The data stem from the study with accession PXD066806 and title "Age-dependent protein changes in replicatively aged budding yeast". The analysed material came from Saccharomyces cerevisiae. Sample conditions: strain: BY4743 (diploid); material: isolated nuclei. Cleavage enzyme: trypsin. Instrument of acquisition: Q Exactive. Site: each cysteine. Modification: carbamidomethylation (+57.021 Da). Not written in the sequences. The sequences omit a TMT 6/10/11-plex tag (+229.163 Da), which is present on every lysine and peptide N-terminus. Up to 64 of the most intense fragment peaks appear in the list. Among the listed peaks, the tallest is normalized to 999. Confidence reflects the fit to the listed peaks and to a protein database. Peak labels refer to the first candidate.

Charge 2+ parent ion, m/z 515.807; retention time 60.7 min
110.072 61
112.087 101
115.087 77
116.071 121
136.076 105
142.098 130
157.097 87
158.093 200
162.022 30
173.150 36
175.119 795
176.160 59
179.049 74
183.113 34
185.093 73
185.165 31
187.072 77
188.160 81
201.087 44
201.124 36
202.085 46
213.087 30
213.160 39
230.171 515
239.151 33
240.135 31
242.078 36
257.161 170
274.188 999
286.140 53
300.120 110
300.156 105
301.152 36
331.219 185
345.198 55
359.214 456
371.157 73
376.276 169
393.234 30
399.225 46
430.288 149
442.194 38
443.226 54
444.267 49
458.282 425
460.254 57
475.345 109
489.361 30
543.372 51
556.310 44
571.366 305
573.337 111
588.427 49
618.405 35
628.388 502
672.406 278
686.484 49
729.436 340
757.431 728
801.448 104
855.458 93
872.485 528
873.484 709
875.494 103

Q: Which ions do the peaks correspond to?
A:
175.119 → y1 +R
274.188 → y2 +V
460.254 → y4 +GE
573.337 → y5 +L
672.406 → y6 +V
359.214 → b1 +E
458.282 → b2 +V
571.366 → b3 +L
628.388 → b4 +G
757.431 → b5 +E
158.093 → y1-NH3
257.161 → y2-NH3
443.226 → y4-NH3
556.310 → y5-NH3
331.219 → a1
430.288 → a2
543.372 → a3
729.436 → a5
185.165 → internal VL-CO
187.072 → internal GE
213.160 → internal VL
286.140 → internal GEV
300.156 → internal LGE
399.225 → internal VLGE
112.087 → R-NH3 immonium
230.171 → tag ion

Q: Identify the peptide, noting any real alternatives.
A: EVLGEVR [confident, 99%]

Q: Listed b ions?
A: b1, b2, b3, b4 and b5.

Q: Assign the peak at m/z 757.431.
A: Ion: b5. m/z: 757.431. Corresponds to the first 5 residues (EVLGE), charge 1+.

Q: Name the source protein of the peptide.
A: Histidine biosynthesis trifunctional protein (HIS4, P00815), residues 138 to 144.

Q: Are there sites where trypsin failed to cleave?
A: No.